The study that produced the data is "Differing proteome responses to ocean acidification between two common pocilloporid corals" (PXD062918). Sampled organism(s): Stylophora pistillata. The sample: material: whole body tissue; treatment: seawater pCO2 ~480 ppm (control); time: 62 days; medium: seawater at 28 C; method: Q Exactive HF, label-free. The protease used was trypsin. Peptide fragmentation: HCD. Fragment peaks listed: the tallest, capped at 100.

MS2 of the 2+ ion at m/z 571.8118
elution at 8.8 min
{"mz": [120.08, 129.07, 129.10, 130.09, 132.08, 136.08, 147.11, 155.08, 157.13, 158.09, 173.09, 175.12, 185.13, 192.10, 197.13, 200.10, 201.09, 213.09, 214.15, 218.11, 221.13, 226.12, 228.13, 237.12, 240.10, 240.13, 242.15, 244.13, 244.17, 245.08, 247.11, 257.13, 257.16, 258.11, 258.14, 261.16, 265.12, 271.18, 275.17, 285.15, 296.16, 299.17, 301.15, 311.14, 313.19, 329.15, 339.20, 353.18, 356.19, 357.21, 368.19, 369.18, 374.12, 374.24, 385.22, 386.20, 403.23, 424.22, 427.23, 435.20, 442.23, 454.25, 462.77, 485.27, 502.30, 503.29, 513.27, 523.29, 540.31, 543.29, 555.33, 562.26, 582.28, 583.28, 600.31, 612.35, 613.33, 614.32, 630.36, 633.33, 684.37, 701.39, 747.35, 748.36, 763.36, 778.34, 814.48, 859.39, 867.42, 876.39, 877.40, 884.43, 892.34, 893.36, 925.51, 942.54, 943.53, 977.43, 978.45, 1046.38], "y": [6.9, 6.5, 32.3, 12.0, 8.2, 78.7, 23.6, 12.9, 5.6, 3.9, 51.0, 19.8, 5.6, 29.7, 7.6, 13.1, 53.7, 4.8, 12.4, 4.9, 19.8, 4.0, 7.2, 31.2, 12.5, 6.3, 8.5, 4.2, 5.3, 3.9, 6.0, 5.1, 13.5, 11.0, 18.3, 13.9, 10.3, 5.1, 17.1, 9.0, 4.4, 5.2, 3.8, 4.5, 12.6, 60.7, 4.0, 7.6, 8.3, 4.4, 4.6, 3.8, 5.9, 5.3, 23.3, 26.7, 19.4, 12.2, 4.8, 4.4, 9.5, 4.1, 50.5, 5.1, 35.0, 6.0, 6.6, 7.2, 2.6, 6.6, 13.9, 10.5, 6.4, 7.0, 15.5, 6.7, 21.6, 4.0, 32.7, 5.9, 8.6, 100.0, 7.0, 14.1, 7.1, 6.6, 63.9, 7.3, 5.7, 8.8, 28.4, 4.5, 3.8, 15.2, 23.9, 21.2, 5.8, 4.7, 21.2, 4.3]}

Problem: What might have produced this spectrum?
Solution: AEQLAQVQQK, high, 99%

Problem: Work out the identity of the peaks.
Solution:
129.10  y(1)-H2O
130.09  y(1)-NH3
147.11  y(1)
157.13  int(LA-CO)
173.09  a(2)
185.13  int(LA)
200.10  int(AQ)
201.09  b(2)
214.15  int(QL-CO)
228.13  int(QV)
240.10  int(EQ-H2O)
242.15  int(QL)
257.13  int(QQ)
257.16  y(2)-H2O
258.11  int(EQ)
258.14  y(2)-NH3
275.17  y(2)
299.17  int(AQV)
301.15  a(3)
311.14  b(3)-H2O
313.19  int(QLA)
329.15  b(3)
356.19  int(QVQ)
385.22  y(3)-H2O
386.20  y(3)-NH3
403.23  y(3)
424.22  b(4)-H2O
427.23  int(AQVQ)
442.23  b(4)
485.27  y(4)-NH3
502.30  y(4)
513.27  b(5)
613.33  y(5)-NH3
630.36  y(5)
684.37  y(6)-NH3
701.39  y(6)
814.48  y(7)
925.51  y(8)-NH3
942.54  y(8)

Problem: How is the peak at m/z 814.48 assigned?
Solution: The m/z 814.48 peak is y(7), meaning the last 7 residues (LAQVQQK), charge 1+.

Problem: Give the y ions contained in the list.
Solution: y1, y2, y3, y4, y5, y6, y7 and y8.